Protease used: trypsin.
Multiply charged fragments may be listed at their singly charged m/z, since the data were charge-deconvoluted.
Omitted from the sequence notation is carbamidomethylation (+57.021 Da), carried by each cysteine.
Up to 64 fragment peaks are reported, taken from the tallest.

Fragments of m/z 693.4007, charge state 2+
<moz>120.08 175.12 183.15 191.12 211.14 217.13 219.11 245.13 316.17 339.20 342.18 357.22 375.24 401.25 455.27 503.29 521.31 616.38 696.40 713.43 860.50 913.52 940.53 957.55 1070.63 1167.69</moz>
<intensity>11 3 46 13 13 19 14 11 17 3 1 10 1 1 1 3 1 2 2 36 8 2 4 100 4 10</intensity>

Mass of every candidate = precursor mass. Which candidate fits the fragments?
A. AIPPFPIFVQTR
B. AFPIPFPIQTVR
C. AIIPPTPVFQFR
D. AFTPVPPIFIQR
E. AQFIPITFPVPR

B. For the b and y ions, the match counts are 3 for A, 12 for B, 1 for C, 3 for D and 1 for E.

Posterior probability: 0.99
Peak annotations: y8 at 957.55 | PI-CO internal at 183.15 | y6 at 713.43 | FP-CO internal at 217.13 | b3 at 316.17 | b2 at 219.11 | PI internal at 211.14 | a2 at 191.12 | FP internal at 245.13 | Imm-F at 120.08 | y10 at 1167.69 | y6²⁺ at 357.22 | y7 at 860.50 | y9 at 1070.63 | y8-NH3 at 940.53 | y1 at 175.12 | y4 at 503.29 | PIQ internal at 339.20 | y6-NH3 at 696.40 | y5 at 616.38 | FPIP internal at 455.27 | y3 at 375.24 | PFP internal at 342.18